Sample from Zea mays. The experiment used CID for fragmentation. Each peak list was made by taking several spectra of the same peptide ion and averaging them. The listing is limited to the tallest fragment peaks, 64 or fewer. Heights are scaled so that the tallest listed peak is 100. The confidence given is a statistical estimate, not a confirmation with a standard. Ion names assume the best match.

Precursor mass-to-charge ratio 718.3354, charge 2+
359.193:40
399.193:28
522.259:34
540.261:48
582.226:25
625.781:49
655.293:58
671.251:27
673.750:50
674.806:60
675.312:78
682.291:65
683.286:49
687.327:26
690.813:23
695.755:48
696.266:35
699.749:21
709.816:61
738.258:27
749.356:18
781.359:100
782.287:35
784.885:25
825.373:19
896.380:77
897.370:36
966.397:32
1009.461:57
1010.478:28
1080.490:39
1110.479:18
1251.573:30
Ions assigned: 359.19 [y3 +PSR]; 522.26 [y4 +Y]; 682.29 [y5 +C(+57.02)]; 781.36 [y6 +V]; 896.38 [y7 +D]; 1009.46 [y8 +L]; 1080.49 [y9 +A]; 1251.57 [y12 +GGG]; 674.81 [y13++ +P]; 540.26 [b7]; 655.29 [b8 +D]; 709.82 [p-NH3++]; 675.31 [y13++ isotope]; 683.29 [y5 isotope]; 897.37 [y7 isotope]; 1010.48 [y8 isotope]
Assignment: SPGGGALDVC(+57.02)YPSR
Probability correct: 99%
Formula: C60H94N18O21S | Calculated mass: 1434.6562 Da | Intensity explained: 63% | Stretches of unproven order: P12-R14